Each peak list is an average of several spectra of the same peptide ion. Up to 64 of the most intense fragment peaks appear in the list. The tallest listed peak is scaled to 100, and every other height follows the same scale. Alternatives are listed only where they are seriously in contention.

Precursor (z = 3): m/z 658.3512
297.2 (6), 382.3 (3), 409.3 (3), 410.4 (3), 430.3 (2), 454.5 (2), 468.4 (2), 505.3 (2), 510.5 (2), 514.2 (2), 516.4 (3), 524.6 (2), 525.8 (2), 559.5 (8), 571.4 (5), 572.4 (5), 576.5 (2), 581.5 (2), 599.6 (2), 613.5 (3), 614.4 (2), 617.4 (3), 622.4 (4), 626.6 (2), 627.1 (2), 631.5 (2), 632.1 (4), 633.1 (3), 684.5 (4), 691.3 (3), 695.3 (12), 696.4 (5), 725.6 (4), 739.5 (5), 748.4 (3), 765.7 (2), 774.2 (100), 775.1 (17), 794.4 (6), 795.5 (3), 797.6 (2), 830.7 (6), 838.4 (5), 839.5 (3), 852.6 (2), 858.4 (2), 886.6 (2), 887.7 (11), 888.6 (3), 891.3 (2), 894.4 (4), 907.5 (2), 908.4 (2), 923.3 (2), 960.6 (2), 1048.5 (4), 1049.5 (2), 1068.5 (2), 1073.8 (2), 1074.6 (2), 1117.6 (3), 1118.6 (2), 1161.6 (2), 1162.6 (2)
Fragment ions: 695.3: y5, 794.4: y6, 907.5: y7, 1117.6: y9, 559.5: y9++, 725.6: y12++, 774.2: y13++, 830.7: y14++, 887.7: y15++, 297.2: b3-NH3, 409.3: b4-H2O, 691.3: b7-H2O, 838.4: b8-H2O, 696.4: y5 isotope, 795.5: y6 isotope, 839.5: b8-H2O isotope, 1118.6: y9 isotope
Putative peptide: QANLPGQFPLLVGYYHR, probability 99%
Formula: C93H137N25O23
Monoisotopic mass: 1972.0319 Da

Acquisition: The sample derives from Escherichia coli. Peptides were fragmented with CID. Fragment masses are of low resolution, good to about 0.5 m/z.